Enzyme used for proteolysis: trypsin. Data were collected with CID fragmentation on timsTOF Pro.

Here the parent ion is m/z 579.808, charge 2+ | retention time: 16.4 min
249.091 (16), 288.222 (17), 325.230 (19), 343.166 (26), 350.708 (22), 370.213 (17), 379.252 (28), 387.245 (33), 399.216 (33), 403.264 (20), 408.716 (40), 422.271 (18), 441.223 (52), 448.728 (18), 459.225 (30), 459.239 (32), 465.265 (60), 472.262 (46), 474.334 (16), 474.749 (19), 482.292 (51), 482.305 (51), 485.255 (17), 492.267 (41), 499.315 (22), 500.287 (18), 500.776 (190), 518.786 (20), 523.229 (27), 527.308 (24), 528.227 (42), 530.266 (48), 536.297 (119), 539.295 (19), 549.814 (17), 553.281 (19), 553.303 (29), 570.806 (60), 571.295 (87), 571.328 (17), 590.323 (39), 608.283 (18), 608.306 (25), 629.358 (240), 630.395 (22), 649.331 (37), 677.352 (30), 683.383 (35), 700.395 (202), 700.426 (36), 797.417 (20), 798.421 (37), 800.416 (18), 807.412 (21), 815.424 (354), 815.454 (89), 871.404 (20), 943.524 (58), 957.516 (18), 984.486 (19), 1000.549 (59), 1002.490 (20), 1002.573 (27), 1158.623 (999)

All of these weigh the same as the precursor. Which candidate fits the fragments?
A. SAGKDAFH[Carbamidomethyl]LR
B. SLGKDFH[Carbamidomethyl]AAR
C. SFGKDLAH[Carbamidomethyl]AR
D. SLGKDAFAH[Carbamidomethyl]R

A

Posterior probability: 90%
Fragment ions: y(6) at 815.424; y(4) at 629.358; y(5) at 700.395; y(8)++ at 500.776; y(9)++ at 536.297; parent-NH3++ at 571.295; y(3)-NH3 at 465.265; parent-H2O++ at 570.806; y(8) at 1000.549; y(7) at 943.524; y(3) at 482.292; b(6) at 530.266; y(7)++ at 472.262; internal DAFH[Carbamidomethyl] at 528.227; y(8)-NH3++ at 492.267; y(5)-NH3 at 683.383; y(6)-H2O++ at 399.216; b(5) at 459.225; y(5)++ at 350.708; y(6)-H2O at 797.417; b(8) at 871.404; b(9) at 984.486